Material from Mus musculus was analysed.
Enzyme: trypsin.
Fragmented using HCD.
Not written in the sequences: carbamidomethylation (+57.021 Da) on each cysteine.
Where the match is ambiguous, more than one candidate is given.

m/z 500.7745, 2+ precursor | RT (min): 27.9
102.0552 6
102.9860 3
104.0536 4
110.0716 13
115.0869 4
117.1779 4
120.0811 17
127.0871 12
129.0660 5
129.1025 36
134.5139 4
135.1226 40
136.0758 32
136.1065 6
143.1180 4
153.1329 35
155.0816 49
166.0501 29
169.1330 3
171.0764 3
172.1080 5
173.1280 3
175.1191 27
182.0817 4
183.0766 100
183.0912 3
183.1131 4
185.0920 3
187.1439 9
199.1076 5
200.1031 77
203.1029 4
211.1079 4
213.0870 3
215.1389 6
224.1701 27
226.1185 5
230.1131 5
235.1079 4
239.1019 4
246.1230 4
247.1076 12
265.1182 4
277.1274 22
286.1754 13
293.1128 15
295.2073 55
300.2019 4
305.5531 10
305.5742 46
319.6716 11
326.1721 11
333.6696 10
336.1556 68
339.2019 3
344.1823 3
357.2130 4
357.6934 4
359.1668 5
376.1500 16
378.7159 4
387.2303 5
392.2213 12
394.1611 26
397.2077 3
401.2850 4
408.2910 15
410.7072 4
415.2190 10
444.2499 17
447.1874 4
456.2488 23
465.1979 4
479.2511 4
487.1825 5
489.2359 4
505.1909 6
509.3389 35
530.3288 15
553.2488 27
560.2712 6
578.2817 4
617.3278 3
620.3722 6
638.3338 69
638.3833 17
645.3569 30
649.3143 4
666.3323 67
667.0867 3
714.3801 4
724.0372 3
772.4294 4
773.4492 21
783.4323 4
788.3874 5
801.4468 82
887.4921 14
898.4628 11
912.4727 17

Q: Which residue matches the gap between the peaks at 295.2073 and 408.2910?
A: Gap 113.0837: leucine or isoleucine (L/I), residue mass 113.0841.

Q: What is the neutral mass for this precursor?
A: Applying (m/z − 1.00728) × 2 yields 999.534 Da.

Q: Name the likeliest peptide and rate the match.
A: AQYETIAAK[Label:13C(6)]
P(correct): 99%
Not ruled out: nothing close

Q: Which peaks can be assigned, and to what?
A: 102.0552 (Imm-E), 135.1226 (y1-H2O), 136.0758 (Imm-Y), 136.1065 (y1-NH3), 153.1329 (y1), 172.1080 (a2), 183.0766 (b2-NH3), 200.1031 (b2), 224.1701 (y2), 286.1754 (int. TIA), 295.2073 (y3), 326.1721 (int. ETI-H2O), 344.1823 (int. ETI), 357.2130 (int. TIAA), 376.1500 (int. YET-H2O), 392.2213 (y7-H2O++), 394.1611 (int. YET), 408.2910 (y4), 415.2190 (int. ETIA), 456.2488 (y8-H2O++), 509.3389 (y5), 620.3722 (y6-H2O), 638.3833 (y6), 783.4323 (y7-H2O), 801.4468 (y7), 912.4727 (y8-NH3)

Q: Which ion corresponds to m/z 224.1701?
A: m/z: 224.1701 | Ion: y2 | Description: the last 2 residues (AK), charge 1+